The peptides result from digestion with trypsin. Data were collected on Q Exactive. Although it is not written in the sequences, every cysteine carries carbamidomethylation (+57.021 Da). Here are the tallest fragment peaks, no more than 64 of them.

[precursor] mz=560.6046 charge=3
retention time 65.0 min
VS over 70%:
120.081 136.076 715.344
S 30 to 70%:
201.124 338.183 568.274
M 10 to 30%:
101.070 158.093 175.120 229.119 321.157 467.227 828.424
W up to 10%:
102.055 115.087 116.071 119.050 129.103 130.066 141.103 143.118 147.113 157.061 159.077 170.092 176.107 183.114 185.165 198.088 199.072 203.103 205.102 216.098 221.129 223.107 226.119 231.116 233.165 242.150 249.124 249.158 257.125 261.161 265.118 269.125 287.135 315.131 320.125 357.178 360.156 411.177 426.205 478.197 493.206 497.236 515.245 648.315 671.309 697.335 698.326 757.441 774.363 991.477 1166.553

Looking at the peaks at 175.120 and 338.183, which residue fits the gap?
Observed difference: 163.063. Matching residue: tyrosine (Y). Residue mass: 163.063.

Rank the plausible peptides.
DLQSASSYIFTEYR - firm, 99%

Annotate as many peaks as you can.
{"imm Q": 101.07, "imm E": 102.06, "imm F": 120.08, "imm Y": 136.08, "y1-NH3+": 158.09, "internal-SA": 159.08, "y1+": 175.12, "internal-QS-H2O": 198.09, "a2+": 201.12, "internal-QS": 216.10, "internal-FT-CO": 221.13, "b2+": 229.12, "internal-FT-H2O": 231.12, "internal-IF-CO": 233.17, "internal-LQ": 242.15, "internal-FT": 249.12, "internal-IF": 261.16, "internal-QSA-H2O": 269.13, "internal-QSA": 287.14, "y2-NH3+": 321.16, "y2+": 338.18, "b3+": 357.18, "y3+": 467.23, "b5-H2O+": 497.24, "b5+": 515.25, "y4+": 568.27, "y5-H2O+": 697.34, "y5+": 715.34, "y6+": 828.42}

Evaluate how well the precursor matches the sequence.
Since the calculated m/z is 560.6019, the error works out to +4.8 ppm.

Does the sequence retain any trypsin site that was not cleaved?
Missed cleavages: none.

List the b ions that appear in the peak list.
b2, b3 and b5.

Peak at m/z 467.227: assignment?
That peak, m/z 467.227, is y3+: the last 3 residues (EYR), charge 1+.